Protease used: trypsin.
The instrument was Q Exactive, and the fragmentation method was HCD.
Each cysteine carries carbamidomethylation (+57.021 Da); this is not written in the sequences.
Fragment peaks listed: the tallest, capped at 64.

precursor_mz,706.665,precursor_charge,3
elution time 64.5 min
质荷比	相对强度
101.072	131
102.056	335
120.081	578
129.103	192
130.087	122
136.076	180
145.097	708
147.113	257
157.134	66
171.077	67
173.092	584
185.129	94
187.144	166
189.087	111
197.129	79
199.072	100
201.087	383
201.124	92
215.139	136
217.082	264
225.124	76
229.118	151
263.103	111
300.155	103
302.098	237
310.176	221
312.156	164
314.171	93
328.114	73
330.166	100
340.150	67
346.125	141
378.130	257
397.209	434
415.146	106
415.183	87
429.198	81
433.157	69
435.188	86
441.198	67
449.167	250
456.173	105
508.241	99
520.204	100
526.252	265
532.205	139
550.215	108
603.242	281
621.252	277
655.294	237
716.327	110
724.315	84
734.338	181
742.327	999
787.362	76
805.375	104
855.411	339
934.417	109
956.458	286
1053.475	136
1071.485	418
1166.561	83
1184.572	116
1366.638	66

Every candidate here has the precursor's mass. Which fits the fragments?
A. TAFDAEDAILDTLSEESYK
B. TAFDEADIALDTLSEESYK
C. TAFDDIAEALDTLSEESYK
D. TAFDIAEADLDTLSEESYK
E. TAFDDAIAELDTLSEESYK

Chosen: E (TAFDDAIAELDTLSEESYK). Matched fragment ions of the b and y series: 13 for A, 13 for B, 15 for C, 13 for D and 17 for E.

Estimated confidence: confident
Assigned peaks: 102.056: imm. E, 120.081: imm. F, 129.103: y1-H2O, 130.087: y1-NH3, 136.076: imm. Y, 145.097: a2, 147.113: y1, 157.134: internal AI-CO, 173.092: b2, 185.129: internal AI, 187.144: internal TL-CO, 189.087: internal DT-CO, 197.129: internal TL-H2O, 199.072: internal DT-H2O, 201.087: internal AE, 201.124: internal LS, 215.139: internal TL, 217.082: internal DT, 229.118: internal LD, 263.103: internal FD, 300.155: internal DAI, 302.098: internal DDA, 310.176: y2, 312.156: internal LDT-H2O, 314.171: internal IAE, 328.114: internal SEE-H2O, 330.166: internal LDT, 346.125: internal SEE, 378.130: internal FDD, 397.209: y3, 415.183: internal DDAI, 429.198: internal AELD, 433.157: internal SEES, 435.188: b4, 449.167: internal AFDD, 508.241: y4-H2O, 526.252: y4, 532.205: b5-H2O, 550.215: b5, 603.242: b6-H2O, 621.252: b6, 655.294: y5, 716.327: b7-H2O, 724.315: y6-H2O, 734.338: b7, 742.327: y6, 787.362: b8-H2O, 805.375: b8, 855.411: y7, 934.417: b9, 956.458: y8, 1053.475: y9-H2O, 1071.485: y9, 1166.561: y10-H2O, 1184.572: y10, 1366.638: y12-H2O